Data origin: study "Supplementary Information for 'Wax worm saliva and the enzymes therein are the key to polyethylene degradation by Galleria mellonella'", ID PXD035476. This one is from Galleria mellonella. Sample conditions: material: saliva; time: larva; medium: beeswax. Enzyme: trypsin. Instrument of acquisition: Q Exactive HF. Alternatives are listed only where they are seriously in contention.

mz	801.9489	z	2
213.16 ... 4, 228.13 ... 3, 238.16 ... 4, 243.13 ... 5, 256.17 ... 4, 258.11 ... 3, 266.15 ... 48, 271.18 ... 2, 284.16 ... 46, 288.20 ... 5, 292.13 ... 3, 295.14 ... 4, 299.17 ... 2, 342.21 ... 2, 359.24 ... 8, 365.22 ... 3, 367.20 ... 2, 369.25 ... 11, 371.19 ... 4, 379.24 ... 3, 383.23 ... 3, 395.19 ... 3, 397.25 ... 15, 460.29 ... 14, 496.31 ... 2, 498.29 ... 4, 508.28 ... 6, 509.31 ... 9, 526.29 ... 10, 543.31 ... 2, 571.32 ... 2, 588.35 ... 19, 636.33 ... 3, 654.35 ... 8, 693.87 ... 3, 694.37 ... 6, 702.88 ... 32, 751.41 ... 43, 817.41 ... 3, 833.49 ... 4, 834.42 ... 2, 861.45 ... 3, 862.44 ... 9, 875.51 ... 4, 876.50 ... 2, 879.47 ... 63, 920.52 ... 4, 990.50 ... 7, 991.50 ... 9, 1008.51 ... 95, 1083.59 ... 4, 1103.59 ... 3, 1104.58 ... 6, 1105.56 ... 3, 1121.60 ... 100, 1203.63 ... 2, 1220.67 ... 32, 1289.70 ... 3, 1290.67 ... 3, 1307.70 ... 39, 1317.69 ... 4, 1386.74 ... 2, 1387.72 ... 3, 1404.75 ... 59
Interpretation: VVPSVLEQYQTALR (prob. 99%)
Mods: none
Precursor error: +3.5 ppm
Peptide ends: one end was not made by the enzyme
Marked peaks:
213.16 ... 4 = VL internal, 228.13 ... 3 = unassigned, 238.16 ... 4 = unassigned, 243.13 ... 5 = LE internal, 256.17 ... 4 = unassigned, 258.11 ... 3 = EQ internal, 266.15 ... 48 = VPS-H2O internal, 271.18 ... 2 = y2-NH3, 284.16 ... 46 = VPS internal, 288.20 ... 5 = y2, 292.13 ... 3 = QY internal, 295.14 ... 4 = unassigned, 299.17 ... 2 = unassigned, 342.21 ... 2 = VLE internal, 359.24 ... 8 = y3, 365.22 ... 3 = b4-H2O, 367.20 ... 2 = unassigned, 369.25 ... 11 = unassigned, 371.19 ... 4 = LEQ internal, 379.24 ... 3 = unassigned, 383.23 ... 3 = b4, 395.19 ... 3 = unassigned, 397.25 ... 15 = PSVL internal, 460.29 ... 14 = y4, 496.31 ... 2 = unassigned, 498.29 ... 4 = unassigned, 508.28 ... 6 = unassigned, 509.31 ... 9 = unassigned, 526.29 ... 10 = PSVLE internal, 543.31 ... 2 = unassigned, 571.32 ... 2 = y5-NH3, 588.35 ... 19 = y5, 636.33 ... 3 = unassigned, 654.35 ... 8 = y11^2, 693.87 ... 3 = y12-H2O^2, 694.37 ... 6 = y12-NH3^2, 702.88 ... 32 = y12^2, 751.41 ... 43 = y6, 817.41 ... 3 = unassigned, 833.49 ... 4 = unassigned, 834.42 ... 2 = unassigned, 861.45 ... 3 = y7-H2O, 862.44 ... 9 = y7-NH3, 875.51 ... 4 = unassigned, 876.50 ... 2 = unassigned, 879.47 ... 63 = y7, 920.52 ... 4 = unassigned, 990.50 ... 7 = y8-H2O, 991.50 ... 9 = y8-NH3, 1008.51 ... 95 = y8, 1083.59 ... 4 = unassigned, 1103.59 ... 3 = y9-H2O, 1104.58 ... 6 = y9-NH3, 1105.56 ... 3 = unassigned, 1121.60 ... 100 = y9, 1203.63 ... 2 = y10-NH3, 1220.67 ... 32 = y10, 1289.70 ... 3 = unassigned, 1290.67 ... 3 = y11-NH3, 1307.70 ... 39 = y11, 1317.69 ... 4 = unassigned, 1386.74 ... 2 = y12-H2O, 1387.72 ... 3 = y12-NH3, 1404.75 ... 59 = y12